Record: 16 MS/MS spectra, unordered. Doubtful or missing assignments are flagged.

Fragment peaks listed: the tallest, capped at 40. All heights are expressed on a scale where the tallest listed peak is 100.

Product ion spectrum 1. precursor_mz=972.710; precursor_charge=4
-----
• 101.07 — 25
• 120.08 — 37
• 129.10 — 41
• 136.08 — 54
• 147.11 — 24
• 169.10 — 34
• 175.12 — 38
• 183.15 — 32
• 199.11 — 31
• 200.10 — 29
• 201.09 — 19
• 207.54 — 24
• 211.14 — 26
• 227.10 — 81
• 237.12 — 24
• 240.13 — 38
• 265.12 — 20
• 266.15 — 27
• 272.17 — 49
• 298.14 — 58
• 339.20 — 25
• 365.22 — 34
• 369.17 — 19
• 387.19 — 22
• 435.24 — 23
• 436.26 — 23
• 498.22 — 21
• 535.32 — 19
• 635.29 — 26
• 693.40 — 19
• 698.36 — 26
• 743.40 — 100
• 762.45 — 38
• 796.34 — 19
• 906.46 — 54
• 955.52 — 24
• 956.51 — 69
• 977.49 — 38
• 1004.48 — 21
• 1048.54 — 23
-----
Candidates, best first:
* AEPPAVAVSVPSEVRDSLQQADES[+79.9663]PEAAAYPAAVEEK | 0.20
* AEPPAVAVS[+79.9663]VPSEVRDSLQQADESPEAAAYPAAVEEK | 0.20
* AEPPAVAVSVPS[+79.9663]EVRDSLQQADESPEAAAYPAAVEEK | 0.10
* AEPPAVAVSVPSEVRDS[+79.9663]LQQADESPEAAAYPAAVEEK | 0.05
These differ only in where the modification sits.
Neutral mass: 3886.811 Da
Matched peaks under the best match: 147.11 = y1 | 743.40 = y7 | 906.46 = y8 | 977.49 = y9 | 1048.54 = y10 | 201.09 = b2 | 298.14 = b3 | 129.10 = y1-H2O | 387.19 = y3-H2O | 240.13 = PAA internal | 266.15 = PPA internal | 339.20 = PAVA internal | 365.22 = PPAV internal | 436.26 = PPAVA internal | 535.32 = PPAVAV internal | 101.07 = imm Q | 136.08 = imm Y

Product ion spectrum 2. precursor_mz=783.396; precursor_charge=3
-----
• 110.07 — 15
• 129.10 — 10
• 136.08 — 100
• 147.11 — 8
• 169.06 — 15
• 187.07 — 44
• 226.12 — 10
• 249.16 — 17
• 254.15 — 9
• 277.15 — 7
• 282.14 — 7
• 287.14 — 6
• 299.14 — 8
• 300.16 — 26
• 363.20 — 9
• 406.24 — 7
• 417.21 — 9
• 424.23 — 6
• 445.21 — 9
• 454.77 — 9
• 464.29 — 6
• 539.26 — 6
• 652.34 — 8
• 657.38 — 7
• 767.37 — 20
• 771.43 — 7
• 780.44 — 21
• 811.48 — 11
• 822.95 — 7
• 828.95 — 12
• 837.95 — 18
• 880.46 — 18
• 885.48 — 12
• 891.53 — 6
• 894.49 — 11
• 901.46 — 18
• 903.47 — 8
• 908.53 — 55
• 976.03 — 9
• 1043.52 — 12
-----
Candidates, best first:
* EGLYLDIDRPST[+79.9663]PPGGIRPSK | 0.65
* EGLYLDIDRPS[+79.9663]TPPGGIRPSK | 0.25
These differ only in where the modification sits.
Neutral mass: 2347.166 Da
Matched peaks under the best match: 147.11 = y1 | 811.48 = y8 | 406.24 = y8++ | 908.53 = y9 | 454.77 = y9++ | 187.07 = b2 | 300.16 = b3 | 129.10 = y1-H2O | 780.44 = y15-H3PO4++ | 837.95 = y16-H3PO4++ | 894.49 = y17-H3PO4++ | 976.03 = y18-H3PO4++ | 169.06 = b2-H2O | 282.14 = b3-H2O | 445.21 = b4-H2O | 249.16 = LY-CO internal | 277.15 = LY internal | 136.08 = imm Y

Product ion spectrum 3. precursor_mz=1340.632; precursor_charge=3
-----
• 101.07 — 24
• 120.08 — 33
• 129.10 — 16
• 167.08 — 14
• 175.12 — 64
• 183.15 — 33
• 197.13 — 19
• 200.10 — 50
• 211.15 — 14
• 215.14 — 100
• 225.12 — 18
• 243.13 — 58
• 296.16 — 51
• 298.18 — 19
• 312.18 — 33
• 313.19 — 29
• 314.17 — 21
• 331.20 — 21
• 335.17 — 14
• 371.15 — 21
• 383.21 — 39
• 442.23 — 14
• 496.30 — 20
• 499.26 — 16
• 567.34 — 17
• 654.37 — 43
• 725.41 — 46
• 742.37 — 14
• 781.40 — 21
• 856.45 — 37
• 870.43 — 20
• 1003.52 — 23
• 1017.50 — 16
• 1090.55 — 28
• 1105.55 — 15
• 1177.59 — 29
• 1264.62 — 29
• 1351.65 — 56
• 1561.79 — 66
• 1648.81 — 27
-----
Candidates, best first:
* EIAQPTGDKTAAQFSVS[+79.9663]PSTFQSPISSSSFMASALAHR | 0.40
* EIAQPTGDKTAAQFS[+79.9663]VSPSTFQSPISSSSFMASALAHR | 0.10
* EIAQPTGDKTAAQFSVSPS[+79.9663]TFQSPISSSSFMASALAHR | 0.10
* EIAQPTGDKT[+79.9663]AAQFSVSPSTFQSPISSSSFMASALAHR | 0.10
These differ only in where the modification sits.
Neutral mass: 4018.874 Da
Matched peaks under the best match: 175.12 = y1 | 312.18 = y2 | 383.21 = y3 | 496.30 = y4 | 567.34 = y5 | 654.37 = y6 | 725.41 = y7 | 856.45 = y8 | 1003.52 = y9 | 1090.55 = y10 | 1177.59 = y11 | 1264.62 = y12 | 1351.65 = y13 | 1561.79 = y15 | 781.40 = y15++ | 1648.81 = y16 | 243.13 = b2 | 314.17 = b3 | 442.23 = b4 | 225.12 = b2-H2O | 296.16 = b3-H2O | 215.14 = a2 | 183.15 = PI-CO internal | 200.10 = AQ internal | 211.15 = PI internal | 298.18 = SPI internal | 313.19 = IAQ internal | 371.15 = PTGD internal | 499.26 = PTGDK internal | 101.07 = imm Q | 120.08 = imm F

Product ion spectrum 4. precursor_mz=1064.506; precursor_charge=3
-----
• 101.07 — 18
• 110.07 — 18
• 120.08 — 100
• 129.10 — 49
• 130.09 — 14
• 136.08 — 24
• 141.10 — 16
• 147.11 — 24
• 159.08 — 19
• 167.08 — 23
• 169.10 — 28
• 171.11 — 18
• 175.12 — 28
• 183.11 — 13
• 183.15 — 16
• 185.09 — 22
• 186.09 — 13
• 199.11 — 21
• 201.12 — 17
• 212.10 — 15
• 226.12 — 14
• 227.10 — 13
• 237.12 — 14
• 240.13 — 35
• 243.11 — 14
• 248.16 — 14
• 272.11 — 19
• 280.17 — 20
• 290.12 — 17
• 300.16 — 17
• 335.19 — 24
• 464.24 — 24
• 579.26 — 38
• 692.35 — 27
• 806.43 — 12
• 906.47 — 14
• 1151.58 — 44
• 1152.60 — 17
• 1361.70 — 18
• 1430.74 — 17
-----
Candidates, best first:
* GMTYTIDALLGQNSPTPS[+79.9663]ISGTTLLDESTK | 0.30
* GMTYTIDALLGQNSPT[+79.9663]PSISGTTLLDESTK | 0.30
* GMTYTIDALLGQNS[+79.9663]PTPSISGTTLLDESTK | 0.20
* GMTYT[+79.9663]IDALLGQNSPTPSISGTTLLDESTK | 0.05
These differ only in where the modification sits.
Neutral mass: 3190.496 Da
Matched peaks under the best match: 147.11 = y1 | 248.16 = y2 | 335.19 = y3 | 464.24 = y4 | 579.26 = y5 | 692.35 = y6 | 906.47 = y8 | 1151.58 = y11 | 290.12 = b3 | 129.10 = y1-H2O | 130.09 = y1-NH3 | 1430.74 = y14-H3PO4 | 272.11 = b3-H2O | 300.16 = IDA internal | 101.07 = imm Q | 136.08 = imm Y

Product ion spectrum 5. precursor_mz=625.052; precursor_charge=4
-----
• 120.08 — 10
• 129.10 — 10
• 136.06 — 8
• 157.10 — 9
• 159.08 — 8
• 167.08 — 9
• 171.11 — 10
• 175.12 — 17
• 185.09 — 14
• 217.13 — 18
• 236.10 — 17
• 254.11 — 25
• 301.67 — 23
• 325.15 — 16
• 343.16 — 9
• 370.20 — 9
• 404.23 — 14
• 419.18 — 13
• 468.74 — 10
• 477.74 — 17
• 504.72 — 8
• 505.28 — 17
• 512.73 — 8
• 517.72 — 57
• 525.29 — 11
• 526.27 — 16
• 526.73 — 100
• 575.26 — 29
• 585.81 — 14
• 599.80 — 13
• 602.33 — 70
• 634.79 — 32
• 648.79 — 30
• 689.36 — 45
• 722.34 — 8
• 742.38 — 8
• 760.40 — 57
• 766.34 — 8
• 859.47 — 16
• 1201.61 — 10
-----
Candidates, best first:
* RRET[+79.9663]VDTNPFPSSAVASPTTAGR | 0.98
Monoisotopic mass: 2496.1758 Da
Explained intensity: 77%
Backbone bonds with an ion: 11 of 22
Neutral mass: 2496.179 Da
Order taken from the database: R1-V5, T7-N8, P11-A14, P18-T19, T20-G22
Matched peaks: 175.12 = y1 | 404.23 = y4 | 602.33 = y6 | 301.67 = y6++ | 689.36 = y7 | 760.40 = y8 | 859.47 = y9 | 1201.61 = y13 | 722.34 = b5 | 419.18 = b6++ | 526.73 = b8++ | 575.26 = b9++ | 648.79 = b10++ | 742.38 = y8-H2O | 525.29 = b4-H3PO4 | 370.20 = b6-H3PO4++ | 477.74 = b8-H3PO4++ | 517.72 = b8-H2O++ | 526.27 = b9-H3PO4++ | 599.80 = b10-H3PO4++ | 157.10 = PS-CO internal | 159.08 = SA internal | 167.08 = PS-H2O internal | 171.11 = AV internal | 185.09 = PS internal | 343.16 = PSSA internal | 120.08 = imm F

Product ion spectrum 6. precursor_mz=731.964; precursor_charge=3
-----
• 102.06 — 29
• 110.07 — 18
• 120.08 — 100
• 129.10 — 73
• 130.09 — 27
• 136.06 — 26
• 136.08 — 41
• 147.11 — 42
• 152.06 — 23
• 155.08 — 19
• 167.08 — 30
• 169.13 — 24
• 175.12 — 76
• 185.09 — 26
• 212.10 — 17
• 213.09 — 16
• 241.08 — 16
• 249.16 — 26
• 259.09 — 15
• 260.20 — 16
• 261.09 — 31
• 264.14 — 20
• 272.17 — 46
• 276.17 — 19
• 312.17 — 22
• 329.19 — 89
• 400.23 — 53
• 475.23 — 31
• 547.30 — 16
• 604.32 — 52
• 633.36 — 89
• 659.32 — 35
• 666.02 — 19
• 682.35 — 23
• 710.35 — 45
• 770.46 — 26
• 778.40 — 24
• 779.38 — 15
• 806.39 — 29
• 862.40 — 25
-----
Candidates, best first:
* RSSSGPSFES[+79.9663]DDEEGFAPGR | 0.90
Monoisotopic mass: 2192.8648 Da
Explained intensity: 41%
Backbone bonds with an ion: 9 of 19
Neutral mass: 2192.870 Da
Order taken from the database: R1-G5, P6-S7, E9-D12, P18-G19
Matched peaks: 175.12 = y1 | 329.19 = y3 | 400.23 = y4 | 547.30 = y5 | 604.32 = y6 | 862.40 = y8 | 475.23 = b5 | 659.32 = b7 | 806.39 = b8 | 312.17 = y3-NH3 | 102.06 = imm E | 120.08 = imm F

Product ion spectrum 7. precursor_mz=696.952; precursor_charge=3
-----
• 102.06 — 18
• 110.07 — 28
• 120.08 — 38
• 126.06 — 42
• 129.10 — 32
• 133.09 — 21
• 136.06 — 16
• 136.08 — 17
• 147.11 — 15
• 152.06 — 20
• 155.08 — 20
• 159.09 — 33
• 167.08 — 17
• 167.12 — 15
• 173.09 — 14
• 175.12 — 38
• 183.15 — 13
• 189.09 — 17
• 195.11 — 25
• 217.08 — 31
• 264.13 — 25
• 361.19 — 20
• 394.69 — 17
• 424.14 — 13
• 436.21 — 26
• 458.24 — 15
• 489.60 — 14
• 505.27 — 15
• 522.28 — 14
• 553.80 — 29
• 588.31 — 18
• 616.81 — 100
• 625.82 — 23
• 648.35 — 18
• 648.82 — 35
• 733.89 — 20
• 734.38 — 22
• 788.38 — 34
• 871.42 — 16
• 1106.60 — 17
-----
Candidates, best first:
* EADSGFWEPTT[+79.9663]PGEAEASK | 0.55
Neutral mass: 2087.834 Da
Matched peaks: 147.11 = y1 | 505.27 = y5 | 788.38 = y8 | 394.69 = y8++ | 129.10 = y1-H2O | 871.42 = y9-H3PO4 | 436.21 = y9-H3PO4++ | 102.06 = a1 | 173.09 = a2 | 120.08 = imm F | 159.09 = imm W

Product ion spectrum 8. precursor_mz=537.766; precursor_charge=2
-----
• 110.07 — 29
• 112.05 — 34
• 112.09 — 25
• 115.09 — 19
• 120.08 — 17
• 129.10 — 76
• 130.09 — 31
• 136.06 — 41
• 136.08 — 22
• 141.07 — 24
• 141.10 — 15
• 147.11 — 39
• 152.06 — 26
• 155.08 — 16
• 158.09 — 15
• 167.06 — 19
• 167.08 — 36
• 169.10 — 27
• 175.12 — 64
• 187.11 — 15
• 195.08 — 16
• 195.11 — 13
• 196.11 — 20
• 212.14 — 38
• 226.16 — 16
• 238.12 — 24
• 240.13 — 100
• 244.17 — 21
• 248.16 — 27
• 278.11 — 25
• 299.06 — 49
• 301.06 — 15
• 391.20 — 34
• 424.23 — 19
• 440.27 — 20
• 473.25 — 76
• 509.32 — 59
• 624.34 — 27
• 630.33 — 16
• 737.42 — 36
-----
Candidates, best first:
* T[+79.9663]GVIYNVTK | 0.99
Monoisotopic mass: 1073.5158 Da
Explained intensity: 35%
Backbone bonds with an ion: 4 of 8
Neutral mass: 1073.517 Da
Order taken from the database: T1-V3, Y5-V7
Matched peaks: 147.11 = y1 | 248.16 = y2 | 624.34 = y5 | 737.42 = y6 | 129.10 = y1-H2O | 130.09 = y1-NH3 | 141.07 = b2-H3PO4 | 240.13 = b3-H3PO4 | 630.33 = b6-H3PO4 | 391.20 = IYN internal | 136.08 = imm Y

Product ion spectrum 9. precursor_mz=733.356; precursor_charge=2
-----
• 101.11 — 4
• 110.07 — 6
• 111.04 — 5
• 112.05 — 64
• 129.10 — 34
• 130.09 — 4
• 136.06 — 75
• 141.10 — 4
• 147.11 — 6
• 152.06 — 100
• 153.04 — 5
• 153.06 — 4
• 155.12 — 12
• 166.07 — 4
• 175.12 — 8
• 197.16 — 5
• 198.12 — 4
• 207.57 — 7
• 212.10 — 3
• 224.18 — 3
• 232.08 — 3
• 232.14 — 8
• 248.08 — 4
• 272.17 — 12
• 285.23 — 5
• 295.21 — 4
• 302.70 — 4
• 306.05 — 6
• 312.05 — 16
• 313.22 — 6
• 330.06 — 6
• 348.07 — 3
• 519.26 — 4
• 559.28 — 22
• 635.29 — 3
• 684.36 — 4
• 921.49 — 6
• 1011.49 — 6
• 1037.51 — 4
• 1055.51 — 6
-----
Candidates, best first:
* KIAPTNTT[+79.9663]PTEGR | 0.50
* KIAPT[+79.9663]NTTPTEGR | 0.20
* KIAPTNT[+79.9663]TPTEGR | 0.20
These differ only in where the modification sits.
Neutral mass: 1464.697 Da
Matched peaks under the best match: 175.12 = y1 | 232.14 = y2 | 559.28 = y5 | 313.22 = b3 | 1055.51 = y10-H3PO4 | 224.18 = b2-H2O | 295.21 = b3-H2O | 101.11 = a1 | 285.23 = a3 | 684.36 = prec-H3PO4++

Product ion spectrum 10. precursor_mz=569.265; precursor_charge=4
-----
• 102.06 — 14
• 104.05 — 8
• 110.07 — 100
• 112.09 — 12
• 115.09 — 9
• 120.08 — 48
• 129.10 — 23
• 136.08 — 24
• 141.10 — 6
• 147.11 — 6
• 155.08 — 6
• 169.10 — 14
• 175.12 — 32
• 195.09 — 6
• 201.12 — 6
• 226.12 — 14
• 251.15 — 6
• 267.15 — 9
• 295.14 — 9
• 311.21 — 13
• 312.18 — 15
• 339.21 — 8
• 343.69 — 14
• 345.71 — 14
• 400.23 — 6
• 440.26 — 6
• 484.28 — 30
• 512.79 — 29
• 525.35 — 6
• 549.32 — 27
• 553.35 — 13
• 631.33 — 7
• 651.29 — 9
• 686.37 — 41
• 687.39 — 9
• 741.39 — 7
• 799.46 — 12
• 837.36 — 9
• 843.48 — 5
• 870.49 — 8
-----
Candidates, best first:
* RIS[+79.9663]TIHLLNGDHGESTAGC[+57.0215]R | 0.70
* RIST[+79.9663]IHLLNGDHGESTAGC[+57.0215]R | 0.20
These differ only in where the modification sits.
Neutral mass: 2273.031 Da
Matched peaks under the best match: 175.12 = y1 | 651.29 = y6 | 837.36 = y8 | 440.26 = b4-H3PO4 | 553.35 = b5-H3PO4 | 345.71 = b6-H3PO4++ | 102.06 = imm E | 110.07 = imm H | 112.09 = imm R-NH3

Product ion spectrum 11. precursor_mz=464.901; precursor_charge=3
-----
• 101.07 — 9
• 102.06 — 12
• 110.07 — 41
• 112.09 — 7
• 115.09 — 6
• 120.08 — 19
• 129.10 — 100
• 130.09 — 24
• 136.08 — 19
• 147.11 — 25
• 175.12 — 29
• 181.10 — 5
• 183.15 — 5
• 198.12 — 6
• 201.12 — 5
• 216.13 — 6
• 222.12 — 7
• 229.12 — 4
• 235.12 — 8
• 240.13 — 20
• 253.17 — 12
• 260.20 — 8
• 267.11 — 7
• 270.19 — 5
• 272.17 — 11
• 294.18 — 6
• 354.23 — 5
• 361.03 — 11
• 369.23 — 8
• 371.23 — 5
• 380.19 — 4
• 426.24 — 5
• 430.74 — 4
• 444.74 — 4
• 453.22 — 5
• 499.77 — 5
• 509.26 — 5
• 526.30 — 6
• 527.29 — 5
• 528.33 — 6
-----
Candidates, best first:
* EKSKS[+79.9663]NLHELK | 0.70
* EKS[+79.9663]KSNLHELK | 0.20
These differ only in where the modification sits.
Neutral mass: 1391.681 Da
Matched peaks under the best match: 147.11 = y1 | 260.20 = y2 | 526.30 = y4 | 129.10 = y1-H2O | 130.09 = y1-NH3 | 371.23 = y3-H2O | 240.13 = b2-H2O | 102.06 = a1 | 380.19 = LHE internal | 110.07 = imm H

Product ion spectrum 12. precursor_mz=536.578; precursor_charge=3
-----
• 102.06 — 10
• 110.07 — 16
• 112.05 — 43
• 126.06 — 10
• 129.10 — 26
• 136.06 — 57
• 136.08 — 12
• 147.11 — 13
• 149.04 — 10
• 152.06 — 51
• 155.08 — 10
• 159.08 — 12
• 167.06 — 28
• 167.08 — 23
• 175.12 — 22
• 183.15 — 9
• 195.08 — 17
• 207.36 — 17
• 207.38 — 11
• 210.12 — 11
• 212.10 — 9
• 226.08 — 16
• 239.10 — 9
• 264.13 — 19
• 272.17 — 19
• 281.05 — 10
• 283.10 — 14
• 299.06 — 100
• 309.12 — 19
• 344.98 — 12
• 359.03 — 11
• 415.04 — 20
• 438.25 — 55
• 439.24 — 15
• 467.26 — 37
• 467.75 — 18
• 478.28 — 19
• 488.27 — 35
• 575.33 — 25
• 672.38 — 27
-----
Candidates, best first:
* ENGAASAAS[+79.9663]PPPPPHK | 0.75
* ENGAAS[+79.9663]AASPPPPPHK | 0.15
These differ only in where the modification sits.
Neutral mass: 1606.712 Da
Matched peaks under the best match: 147.11 = y1 | 478.28 = y4 | 575.33 = y5 | 672.38 = y6 | 129.10 = y1-H2O | 226.08 = b2-H2O | 283.10 = b3-H2O | 102.06 = a1 | 110.07 = imm H

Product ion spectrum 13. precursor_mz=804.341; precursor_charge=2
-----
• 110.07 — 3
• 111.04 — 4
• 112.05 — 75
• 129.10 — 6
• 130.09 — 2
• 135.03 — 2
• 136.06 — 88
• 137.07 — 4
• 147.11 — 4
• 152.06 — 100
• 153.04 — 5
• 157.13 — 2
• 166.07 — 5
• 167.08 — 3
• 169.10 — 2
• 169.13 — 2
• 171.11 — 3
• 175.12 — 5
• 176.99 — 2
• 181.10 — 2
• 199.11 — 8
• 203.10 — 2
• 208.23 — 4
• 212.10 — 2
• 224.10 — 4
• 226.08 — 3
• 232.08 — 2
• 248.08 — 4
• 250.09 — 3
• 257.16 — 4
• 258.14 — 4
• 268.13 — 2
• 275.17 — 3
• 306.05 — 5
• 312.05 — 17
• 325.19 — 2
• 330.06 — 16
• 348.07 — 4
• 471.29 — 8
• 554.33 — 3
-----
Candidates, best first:
* TPS[+79.9663]PTTYQT[+79.9663]PVQK | 0.75
* T[+79.9663]PSPTTYQT[+79.9663]PVQK | 0.10
These differ only in where the modification sits.
Neutral mass: 1606.667 Da
Matched peaks under the best match: 147.11 = y1 | 275.17 = y2 | 471.29 = y4 | 199.11 = b2 | 129.10 = y1-H2O | 130.09 = y1-NH3 | 257.16 = y2-H2O | 258.14 = y2-NH3 | 554.33 = y5-H3PO4 | 181.10 = b2-H2O | 268.13 = b3-H3PO4 | 171.11 = a2

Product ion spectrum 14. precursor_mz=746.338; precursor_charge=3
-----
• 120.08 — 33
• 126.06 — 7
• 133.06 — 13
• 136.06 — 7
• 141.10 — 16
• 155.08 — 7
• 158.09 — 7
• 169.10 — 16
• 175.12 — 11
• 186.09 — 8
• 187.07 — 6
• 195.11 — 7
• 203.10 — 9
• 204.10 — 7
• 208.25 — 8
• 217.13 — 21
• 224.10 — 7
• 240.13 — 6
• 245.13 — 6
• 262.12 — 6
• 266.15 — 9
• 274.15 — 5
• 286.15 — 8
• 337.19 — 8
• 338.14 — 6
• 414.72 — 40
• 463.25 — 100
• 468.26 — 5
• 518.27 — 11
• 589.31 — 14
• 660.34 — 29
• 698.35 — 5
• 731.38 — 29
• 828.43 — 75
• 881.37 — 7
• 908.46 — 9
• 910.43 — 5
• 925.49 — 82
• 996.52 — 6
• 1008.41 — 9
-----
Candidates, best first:
* TTS[+79.9663]PGNSGGTGPFAPPAAASQQR | 0.60
* TTSPGNS[+79.9663]GGTGPFAPPAAASQQR | 0.15
* TTSPGNSGGT[+79.9663]GPFAPPAAASQQR | 0.10
These differ only in where the modification sits.
Neutral mass: 2235.992 Da
Matched peaks under the best match: 175.12 = y1 | 518.27 = y4 | 589.31 = y5 | 660.34 = y6 | 731.38 = y7 | 828.43 = y8 | 414.72 = y8++ | 925.49 = y9 | 463.25 = y9++ | 996.52 = y10 | 203.10 = b2 | 158.09 = y1-NH3 | 286.15 = y2-NH3 | 908.46 = y9-NH3 | 141.10 = AP-CO internal | 155.08 = PG internal | 169.10 = AP internal | 195.11 = PP internal | 217.13 = PF-CO internal | 240.13 = PAA internal | 245.13 = PF internal | 266.15 = APP internal | 337.19 = APPA internal | 120.08 = imm F

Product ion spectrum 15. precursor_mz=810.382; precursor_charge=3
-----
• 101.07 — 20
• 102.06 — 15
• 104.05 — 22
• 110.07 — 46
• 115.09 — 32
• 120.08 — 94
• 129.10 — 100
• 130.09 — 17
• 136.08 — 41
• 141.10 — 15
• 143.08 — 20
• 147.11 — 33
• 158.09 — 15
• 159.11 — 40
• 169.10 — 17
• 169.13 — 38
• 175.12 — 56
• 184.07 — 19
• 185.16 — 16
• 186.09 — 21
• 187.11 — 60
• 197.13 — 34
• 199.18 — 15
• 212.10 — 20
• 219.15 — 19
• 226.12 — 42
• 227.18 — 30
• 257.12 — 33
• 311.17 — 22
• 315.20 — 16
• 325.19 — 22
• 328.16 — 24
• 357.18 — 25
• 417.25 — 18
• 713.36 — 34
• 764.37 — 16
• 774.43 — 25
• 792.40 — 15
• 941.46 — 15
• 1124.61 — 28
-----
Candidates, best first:
* S[+79.9663]TSVSLDDPQVMMAISALNELK | 0.25
* STSVSLDDPQVMMAIS[+79.9663]ALNELK | 0.15
* STSVS[+79.9663]LDDPQVMMAISALNELK | 0.05
* STS[+79.9663]VSLDDPQVMMAISALNELK | 0.05
These differ only in where the modification sits.
Neutral mass: 2428.124 Da
Matched peaks under the best match: 147.11 = y1 | 774.43 = y7 | 129.10 = y1-H2O | 130.09 = y1-NH3 | 357.18 = b4-H3PO4 | 101.07 = imm Q | 102.06 = imm E | 104.05 = imm M

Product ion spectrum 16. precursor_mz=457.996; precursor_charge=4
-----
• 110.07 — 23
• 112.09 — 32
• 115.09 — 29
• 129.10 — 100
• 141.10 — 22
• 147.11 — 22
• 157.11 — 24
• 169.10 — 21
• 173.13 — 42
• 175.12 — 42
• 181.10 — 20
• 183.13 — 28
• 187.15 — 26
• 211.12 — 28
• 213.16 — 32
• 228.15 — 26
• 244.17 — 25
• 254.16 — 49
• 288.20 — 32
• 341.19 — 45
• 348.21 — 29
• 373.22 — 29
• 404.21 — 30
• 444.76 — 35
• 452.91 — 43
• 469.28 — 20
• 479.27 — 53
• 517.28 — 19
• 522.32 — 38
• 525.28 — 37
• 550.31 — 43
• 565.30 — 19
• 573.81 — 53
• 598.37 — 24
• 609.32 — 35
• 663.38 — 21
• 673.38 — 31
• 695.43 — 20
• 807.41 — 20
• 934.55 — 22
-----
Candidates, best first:
* AS[+79.9663]ITVTGGKPAAPPKPTR | 0.50
* ASIT[+79.9663]VTGGKPAAPPKPTR | 0.25
* ASITVT[+79.9663]GGKPAAPPKPTR | 0.15
These differ only in where the modification sits.
Neutral mass: 1827.955 Da
Matched peaks under the best match: 175.12 = y1 | 373.22 = y3 | 598.37 = y5 | 695.43 = y6 | 348.21 = y6++ | 934.55 = y9 | 157.11 = y1-H2O | 112.09 = imm R-NH3

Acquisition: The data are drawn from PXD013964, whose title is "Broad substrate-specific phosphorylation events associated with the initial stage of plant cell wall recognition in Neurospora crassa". The specimen is from Neurospora crassa. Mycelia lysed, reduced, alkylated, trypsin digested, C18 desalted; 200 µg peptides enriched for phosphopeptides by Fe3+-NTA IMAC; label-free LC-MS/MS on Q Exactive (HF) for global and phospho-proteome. The sample was digested using trypsin.